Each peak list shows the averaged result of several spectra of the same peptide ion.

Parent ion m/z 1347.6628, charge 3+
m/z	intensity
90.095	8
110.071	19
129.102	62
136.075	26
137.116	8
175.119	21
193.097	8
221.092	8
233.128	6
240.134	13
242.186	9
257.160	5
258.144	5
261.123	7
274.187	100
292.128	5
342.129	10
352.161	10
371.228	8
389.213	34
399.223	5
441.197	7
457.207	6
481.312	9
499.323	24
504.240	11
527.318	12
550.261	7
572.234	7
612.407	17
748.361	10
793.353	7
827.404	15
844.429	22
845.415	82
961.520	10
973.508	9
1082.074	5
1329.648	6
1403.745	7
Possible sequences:
1) LKKEIPDEVHVDPYLCTYYYEINNQKPPFN(+0.98)DVR - 0.90
Formula: C185H274N44O56S
Theoretical neutral mass: 4039.9666 Da
Cleavages seen: 12 of 32
Species: Escherichia coli
What each peak is:
110.071: imm H
136.075: imm Y
175.119: y1
233.128: internal PY-28
240.134: internal KE-18
242.186: b2
257.160: y2-17
258.144: internal KE
261.123: internal PY
274.187: y2
342.129: internal PDE
352.161: internal HVD
371.228: internal KEI
389.213: y3
441.197: internal PDEV
457.207: internal PPFN(+0.98)
481.312: b4-18
499.323: b4
504.240: y4
572.234: internal PPFN(+0.98)D
612.407: b5
748.361: y6
827.404: y7-18
845.415: y7
973.508: y8
1329.648: y11
1403.745: b12

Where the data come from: The material is from Escherichia coli. These are HCD spectra.